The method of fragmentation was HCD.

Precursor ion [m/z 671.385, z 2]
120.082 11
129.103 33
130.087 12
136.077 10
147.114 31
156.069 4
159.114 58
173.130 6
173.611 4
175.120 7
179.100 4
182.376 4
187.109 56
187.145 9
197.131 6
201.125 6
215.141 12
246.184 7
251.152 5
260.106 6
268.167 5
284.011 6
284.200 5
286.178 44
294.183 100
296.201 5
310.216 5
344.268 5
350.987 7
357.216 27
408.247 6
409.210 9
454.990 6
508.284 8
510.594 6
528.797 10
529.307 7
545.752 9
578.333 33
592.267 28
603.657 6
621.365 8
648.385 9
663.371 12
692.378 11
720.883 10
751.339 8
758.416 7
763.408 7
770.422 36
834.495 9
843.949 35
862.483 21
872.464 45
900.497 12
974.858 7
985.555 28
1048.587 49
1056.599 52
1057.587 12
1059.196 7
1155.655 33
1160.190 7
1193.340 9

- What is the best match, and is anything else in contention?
  - SVVAINHIVDFK	0.99

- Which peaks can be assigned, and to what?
  120.08 imm. F | 129.10 y1-H2O | 130.09 y1-NH3 | 147.11 y1 | 159.11 a2 | 187.11 b2 | 251.15 internal HI | 268.17 b3-H2O | 284.20 internal VAI | 286.18 b3 | 294.18 y2 | 357.22 b4 | 409.21 y3 | 508.28 y4 | 528.80 y9(2+) | 578.33 y10(2+) | 621.37 y5 | 834.50 b8 | 872.46 y7 | 985.56 y8 | 1048.59 b10 | 1056.60 y9 | 1155.66 y10